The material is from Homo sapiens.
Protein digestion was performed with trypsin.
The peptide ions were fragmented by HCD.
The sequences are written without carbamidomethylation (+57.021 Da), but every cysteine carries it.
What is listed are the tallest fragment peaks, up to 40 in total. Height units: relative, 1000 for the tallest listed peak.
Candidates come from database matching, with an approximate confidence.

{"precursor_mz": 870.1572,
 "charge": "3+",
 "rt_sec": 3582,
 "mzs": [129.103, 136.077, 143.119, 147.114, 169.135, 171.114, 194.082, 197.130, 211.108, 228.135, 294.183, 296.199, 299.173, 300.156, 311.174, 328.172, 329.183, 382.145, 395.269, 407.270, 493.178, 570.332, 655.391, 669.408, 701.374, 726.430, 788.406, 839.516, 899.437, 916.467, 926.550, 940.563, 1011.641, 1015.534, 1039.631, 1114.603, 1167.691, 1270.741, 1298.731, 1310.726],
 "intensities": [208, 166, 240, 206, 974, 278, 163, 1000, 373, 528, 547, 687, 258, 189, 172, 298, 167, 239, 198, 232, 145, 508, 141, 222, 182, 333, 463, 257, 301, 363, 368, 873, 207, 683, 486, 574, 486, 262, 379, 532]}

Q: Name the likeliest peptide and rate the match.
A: {"VQTLARSLGLQMPVVVQSMYIFK": "99%"}

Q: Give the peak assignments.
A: 147.11 y1, 294.18 y2, 407.27 y3, 570.33 y4, 701.37 y5, 788.41 y6, 916.47 y7, 1015.53 y8, 1114.60 y9, 1310.73 y11, 228.14 b2, 329.18 b3, 669.41 b6, 926.55 b9, 1039.63 b10, 1167.69 b11, 1298.73 b12, 129.10 y1-18, 899.44 y7-17, 211.11 b2-17, 311.17 b3-18, 1011.64 a10, 1270.74 a12, 143.12 int LG-28, 169.14 int PV-28, 171.11 int LG, 197.13 int PV, 296.20 int PVV, 299.17 int GLQ, 328.17 int MPV, 382.15 int SMY, 395.27 int PVVV, 136.08 imm(Y)

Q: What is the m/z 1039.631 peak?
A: m/z 1039.631 is labelled b10, which refers to the first 10 residues (VQTLARSLGL), charge 1+.

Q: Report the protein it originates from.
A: Phytanoyl-CoA dioxygenase domain-containing protein 1 (PHYHD1, Q5SRE7), residues 123 to 145.

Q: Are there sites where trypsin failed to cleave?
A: It contains 1, located after R6.

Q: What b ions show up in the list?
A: b2, b3, b6, b9, b10, b11 and b12.